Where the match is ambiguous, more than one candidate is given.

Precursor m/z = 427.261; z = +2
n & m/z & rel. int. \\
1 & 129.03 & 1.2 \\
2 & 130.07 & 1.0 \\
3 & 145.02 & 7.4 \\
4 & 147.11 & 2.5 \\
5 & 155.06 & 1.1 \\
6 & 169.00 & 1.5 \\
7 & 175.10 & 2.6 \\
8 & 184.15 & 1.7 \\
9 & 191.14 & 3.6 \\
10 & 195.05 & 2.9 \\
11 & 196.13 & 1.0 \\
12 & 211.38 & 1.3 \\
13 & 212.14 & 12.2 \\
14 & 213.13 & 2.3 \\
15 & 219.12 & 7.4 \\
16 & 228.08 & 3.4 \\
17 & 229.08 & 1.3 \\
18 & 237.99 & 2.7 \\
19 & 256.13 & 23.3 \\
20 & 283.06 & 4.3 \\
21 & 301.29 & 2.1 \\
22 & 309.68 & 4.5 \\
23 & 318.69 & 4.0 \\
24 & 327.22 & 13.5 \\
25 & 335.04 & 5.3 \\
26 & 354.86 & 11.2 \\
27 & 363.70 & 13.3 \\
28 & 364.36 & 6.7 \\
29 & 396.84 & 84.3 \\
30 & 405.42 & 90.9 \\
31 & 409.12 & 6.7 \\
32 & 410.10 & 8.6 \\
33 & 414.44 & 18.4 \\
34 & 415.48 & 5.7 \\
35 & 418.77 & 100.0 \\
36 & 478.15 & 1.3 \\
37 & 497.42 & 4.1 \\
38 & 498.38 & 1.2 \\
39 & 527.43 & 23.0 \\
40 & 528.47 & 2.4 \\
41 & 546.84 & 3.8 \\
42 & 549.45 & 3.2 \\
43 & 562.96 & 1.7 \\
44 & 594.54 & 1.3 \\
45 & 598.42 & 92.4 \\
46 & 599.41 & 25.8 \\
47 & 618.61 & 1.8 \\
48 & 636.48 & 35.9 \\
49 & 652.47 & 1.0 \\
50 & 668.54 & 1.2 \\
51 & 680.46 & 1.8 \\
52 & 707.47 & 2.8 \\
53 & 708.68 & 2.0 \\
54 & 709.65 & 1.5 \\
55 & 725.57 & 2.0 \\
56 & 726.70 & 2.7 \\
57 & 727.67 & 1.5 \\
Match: (+26.02)-TQALGPLK
ID confidence: very likely
PTMs: an acetaldehyde adduct on the N-terminus
Theoretical neutral mass: 852.5069 Da
Bond coverage: 6 of 7
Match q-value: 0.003
Source protein: Nuclear receptor corepressor 2 (NCOR2, Q9Y618)
Location: 1399-1406
Stretches of unproven order: P6-L7
Assignments:
  598.42 y6
  599.41 y6 isotope
  256.13 b2
  527.43 y5
  414.44 y4
  327.22 b3
  363.70 y7^2
  415.48 y4 isotope
  497.42 b5
  707.47 b7
  147.11 y1
  528.47 y5 isotope
  498.38 b5 isotope

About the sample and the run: Sample source (organism): Homo sapiens. Experimental condition: strain: MCF-7; material: cells; extract: immunoprecipitate, in-gel trypsin digest. Enzymatic digestion was performed using trypsin. MS2 resolution: low (0.5 m/z tolerance).